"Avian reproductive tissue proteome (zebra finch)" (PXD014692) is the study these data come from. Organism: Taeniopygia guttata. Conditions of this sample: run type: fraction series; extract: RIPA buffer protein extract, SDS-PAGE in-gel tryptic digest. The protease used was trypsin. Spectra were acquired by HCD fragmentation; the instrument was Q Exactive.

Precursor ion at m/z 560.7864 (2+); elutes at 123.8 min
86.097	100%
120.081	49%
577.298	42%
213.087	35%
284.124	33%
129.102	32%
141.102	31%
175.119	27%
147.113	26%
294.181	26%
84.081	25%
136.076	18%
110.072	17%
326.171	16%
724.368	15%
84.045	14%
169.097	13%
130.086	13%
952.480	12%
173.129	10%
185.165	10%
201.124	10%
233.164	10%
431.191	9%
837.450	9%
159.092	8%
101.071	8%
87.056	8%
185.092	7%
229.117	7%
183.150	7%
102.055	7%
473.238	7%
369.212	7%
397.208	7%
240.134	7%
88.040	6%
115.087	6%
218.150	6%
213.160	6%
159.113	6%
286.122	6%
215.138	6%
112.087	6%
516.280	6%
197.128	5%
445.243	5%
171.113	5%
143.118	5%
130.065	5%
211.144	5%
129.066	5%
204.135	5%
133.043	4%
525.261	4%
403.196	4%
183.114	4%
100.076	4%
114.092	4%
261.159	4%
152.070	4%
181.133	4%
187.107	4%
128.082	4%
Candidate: APDLFPADFK [99%]
PTMs: none; Theoretical neutral mass: 1119.5601 Da; Precursor mass error: -1.6 ppm; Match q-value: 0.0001; Taxon: Taeniopygia guttata
Fragment matches: 147.113: y1; 294.181: y2; 577.298: y5; 724.368: y6; 837.450: y7; 952.480: y8; 169.097: b2; 284.124: b3; 397.208: b4; 129.102: y1-H2O; 130.086: y1-NH3; 141.102: a2; 369.212: a4; 185.092: internal PD-CO; 201.124: internal DL-CO; 213.087: internal PD; 229.117: internal DL; 233.164: internal LF-CO; 261.159: internal LF; 326.171: internal PDL; 431.191: internal FPAD; 473.238: internal PDLF; 84.081: imm K-NH3; 86.097: imm L/I; 88.040: imm D; 120.081: imm F